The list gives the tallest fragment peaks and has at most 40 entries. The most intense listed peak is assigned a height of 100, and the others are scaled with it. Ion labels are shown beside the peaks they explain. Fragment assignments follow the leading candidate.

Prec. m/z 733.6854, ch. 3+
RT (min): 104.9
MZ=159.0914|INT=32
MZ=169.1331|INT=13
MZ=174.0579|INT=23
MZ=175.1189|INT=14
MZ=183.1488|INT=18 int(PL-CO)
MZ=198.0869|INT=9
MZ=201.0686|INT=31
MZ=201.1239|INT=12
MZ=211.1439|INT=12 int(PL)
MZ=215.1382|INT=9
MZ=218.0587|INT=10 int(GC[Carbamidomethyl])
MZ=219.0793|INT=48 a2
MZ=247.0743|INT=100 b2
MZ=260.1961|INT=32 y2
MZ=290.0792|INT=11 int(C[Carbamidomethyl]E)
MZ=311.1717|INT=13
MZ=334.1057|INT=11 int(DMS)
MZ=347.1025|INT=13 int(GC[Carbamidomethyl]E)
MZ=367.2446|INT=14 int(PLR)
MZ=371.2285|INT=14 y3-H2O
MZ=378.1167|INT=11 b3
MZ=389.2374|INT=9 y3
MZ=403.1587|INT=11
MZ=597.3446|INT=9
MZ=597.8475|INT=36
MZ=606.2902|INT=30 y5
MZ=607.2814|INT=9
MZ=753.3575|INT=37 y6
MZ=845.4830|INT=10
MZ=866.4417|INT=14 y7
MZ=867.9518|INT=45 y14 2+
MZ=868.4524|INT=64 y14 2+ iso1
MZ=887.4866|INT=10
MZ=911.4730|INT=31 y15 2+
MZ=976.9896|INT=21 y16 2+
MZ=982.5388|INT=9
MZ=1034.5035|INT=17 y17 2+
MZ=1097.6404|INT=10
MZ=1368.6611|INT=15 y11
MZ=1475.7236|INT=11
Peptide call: MDMSPLRPQNYLFGC[Carbamidomethyl]ELK (99%)
Chemical formula: C96H151N25O28S3; Precursor mass error: +1.0 ppm; Share of listed intensity explained: 68%; Cleavages seen: 10 of 17; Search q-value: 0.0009; Precursor neutral mass: 2198.034 Da; Peptide ends: one end was not made by the enzyme; Order not shown by the fragments: P5-R7, P8-Y11, G14-C15, L17-K18

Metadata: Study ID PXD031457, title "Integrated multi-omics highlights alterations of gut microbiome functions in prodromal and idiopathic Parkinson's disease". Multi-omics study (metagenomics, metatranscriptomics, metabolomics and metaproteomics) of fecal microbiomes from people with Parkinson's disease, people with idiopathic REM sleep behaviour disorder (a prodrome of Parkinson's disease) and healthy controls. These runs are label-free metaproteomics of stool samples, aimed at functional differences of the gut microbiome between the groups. Sample conditions: organism: human gut metagenome; material: feces. The peptides come from proteins digested with trypsin. Measurements were performed with Q Exactive HF as the instrument.